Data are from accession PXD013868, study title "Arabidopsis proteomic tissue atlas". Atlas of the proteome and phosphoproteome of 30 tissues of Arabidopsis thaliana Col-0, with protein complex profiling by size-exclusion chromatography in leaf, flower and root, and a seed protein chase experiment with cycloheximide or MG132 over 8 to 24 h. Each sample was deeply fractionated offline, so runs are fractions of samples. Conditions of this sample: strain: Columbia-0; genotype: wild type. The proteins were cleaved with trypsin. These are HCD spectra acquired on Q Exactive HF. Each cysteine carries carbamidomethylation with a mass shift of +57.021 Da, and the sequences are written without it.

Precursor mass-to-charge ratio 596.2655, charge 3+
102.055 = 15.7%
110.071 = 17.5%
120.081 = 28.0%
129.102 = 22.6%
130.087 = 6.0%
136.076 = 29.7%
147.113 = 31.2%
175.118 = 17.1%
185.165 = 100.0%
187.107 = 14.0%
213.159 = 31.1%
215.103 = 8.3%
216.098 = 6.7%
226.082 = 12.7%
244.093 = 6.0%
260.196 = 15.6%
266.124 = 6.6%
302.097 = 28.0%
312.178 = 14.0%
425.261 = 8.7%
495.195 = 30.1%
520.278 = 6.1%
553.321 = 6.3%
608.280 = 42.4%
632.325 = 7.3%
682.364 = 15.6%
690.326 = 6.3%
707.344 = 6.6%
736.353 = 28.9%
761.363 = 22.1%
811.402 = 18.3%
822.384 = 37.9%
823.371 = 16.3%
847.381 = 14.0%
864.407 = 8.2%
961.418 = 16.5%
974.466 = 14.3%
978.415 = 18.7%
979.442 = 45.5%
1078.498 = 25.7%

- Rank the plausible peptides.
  {"NEM(ox)QFFYEEQLHR": 0.99}

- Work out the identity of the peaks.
  immonium Y	136.076
immonium F	120.081
y6	811.402
immonium H	110.071
y1	175.118
immonium E	102.055
y5	682.364
y7	974.466
y2	312.178
b2-18	226.082
y3	425.261
a2	216.098
y4	553.321
y10-17(2+)	690.326
b2	244.093
Probable second peptide in the scan: HQNDLVDVQSEEMLK (3+), giving y1 147.113, y2 260.196, b2 266.124, b4 495.195, y4 520.278, b5 608.280, b6 707.344, y6 736.353, y7 864.407